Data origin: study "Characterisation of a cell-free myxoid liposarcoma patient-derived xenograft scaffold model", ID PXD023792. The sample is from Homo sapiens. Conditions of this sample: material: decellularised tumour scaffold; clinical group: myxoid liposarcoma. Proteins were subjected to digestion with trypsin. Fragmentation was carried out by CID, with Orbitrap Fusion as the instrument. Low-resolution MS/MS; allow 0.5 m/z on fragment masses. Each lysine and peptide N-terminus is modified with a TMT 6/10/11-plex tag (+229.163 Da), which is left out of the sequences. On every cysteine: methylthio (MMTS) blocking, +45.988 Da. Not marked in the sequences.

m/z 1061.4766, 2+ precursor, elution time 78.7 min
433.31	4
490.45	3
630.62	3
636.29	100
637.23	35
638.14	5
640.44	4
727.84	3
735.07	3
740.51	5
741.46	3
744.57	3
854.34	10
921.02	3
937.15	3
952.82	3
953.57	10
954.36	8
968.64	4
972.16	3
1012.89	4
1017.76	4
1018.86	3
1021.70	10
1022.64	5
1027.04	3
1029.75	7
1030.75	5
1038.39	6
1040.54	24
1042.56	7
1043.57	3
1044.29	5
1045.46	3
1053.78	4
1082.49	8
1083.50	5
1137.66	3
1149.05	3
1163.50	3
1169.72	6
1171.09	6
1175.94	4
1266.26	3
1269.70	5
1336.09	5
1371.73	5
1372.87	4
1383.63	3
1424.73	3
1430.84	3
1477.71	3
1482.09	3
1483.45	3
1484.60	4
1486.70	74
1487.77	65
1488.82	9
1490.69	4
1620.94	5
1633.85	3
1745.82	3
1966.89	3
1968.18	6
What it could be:
#1 FLCTGGVSPYADPNTCR (near certain, 99%)
Formula: C87[13C]4H141N22[15N]O27S4
Share of listed intensity explained: 63%
Backbone bonds with an ion: 9 of 16
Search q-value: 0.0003
Taxon: Homo sapiens
Precursor neutral mass: 2120.939 Da
Stretches of unproven order: C3-T4, Y10-A11, P13-R17
Annotated peaks: y(5) at 636.29, b(12) at 1486.70, b(12) M+1 at 1487.77, y(5) M+1 at 637.23, b(8) at 1040.54, b(7) at 953.57, b(6) at 854.34, y(9) at 1082.49, b(11) at 1371.73, y(9) M+1 at 1083.50, b(4) at 740.51, b(11) M+1 at 1372.87, y(16) at 1745.82, b(4) M+1 at 741.46, b(9) at 1137.66, b(2) at 490.45